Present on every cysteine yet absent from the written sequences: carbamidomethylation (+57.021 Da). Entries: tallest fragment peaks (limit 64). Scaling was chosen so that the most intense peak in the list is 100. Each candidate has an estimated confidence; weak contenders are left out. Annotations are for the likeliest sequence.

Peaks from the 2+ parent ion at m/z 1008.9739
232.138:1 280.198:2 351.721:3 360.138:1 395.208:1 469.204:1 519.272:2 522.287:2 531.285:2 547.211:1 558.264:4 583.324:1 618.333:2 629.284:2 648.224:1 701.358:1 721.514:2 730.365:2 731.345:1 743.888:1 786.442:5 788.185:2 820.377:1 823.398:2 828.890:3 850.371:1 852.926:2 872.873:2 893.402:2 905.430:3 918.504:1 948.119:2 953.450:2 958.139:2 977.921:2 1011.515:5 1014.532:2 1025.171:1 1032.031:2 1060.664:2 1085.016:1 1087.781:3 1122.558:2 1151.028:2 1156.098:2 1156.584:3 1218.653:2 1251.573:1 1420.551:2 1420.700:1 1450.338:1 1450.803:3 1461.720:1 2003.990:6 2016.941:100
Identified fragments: 823.398: y(7) | 1122.558: y(10) +AVE | 1251.573: y(11) +E | 558.264: b(5) | 629.284: b(6) +A | 2016.941: precursor
Call: [Delta:H(2)C(2)]-IASEMAHEAVELTSSEMR
Certainty: 35%
Other candidates: another sequence or form - 65%

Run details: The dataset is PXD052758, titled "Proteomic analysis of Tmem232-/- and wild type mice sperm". Sample from Mus musculus. The sample: material: sperm from caudal epididymis; time: 8 weeks old; multiplexed genotypes: Tmem232 knockout and wild type. The enzyme used for digestion was trypsin. Which instrument? timsTOF Pro. Note that fragments of known charge are reported as if singly charged.